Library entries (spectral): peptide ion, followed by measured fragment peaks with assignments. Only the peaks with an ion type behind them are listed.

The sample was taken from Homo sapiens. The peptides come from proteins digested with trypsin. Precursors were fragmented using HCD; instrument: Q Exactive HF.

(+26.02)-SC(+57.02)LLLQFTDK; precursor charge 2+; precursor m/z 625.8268
120.080: 727 "imm(F)", 129.102: 799 "y(1)-H2O", 130.086: 325 "y(1)-NH3", 147.112: 492 "y(1)", 246.090: 823 "a(2)", 262.139: 259 "y(2)", 274.085: 999 "b(2)", 363.187: 349 "y(3)", 364.149: 300 "int. FTD", 387.168: 459 "b(3)"
510.255: 412 "y(4)", 621.282: 189 "y(5)-NH3", 638.313: 168 "y(5)", 751.395: 243 "y(6)", 864.477: 213 "y(7)"
Est. probability: 0.90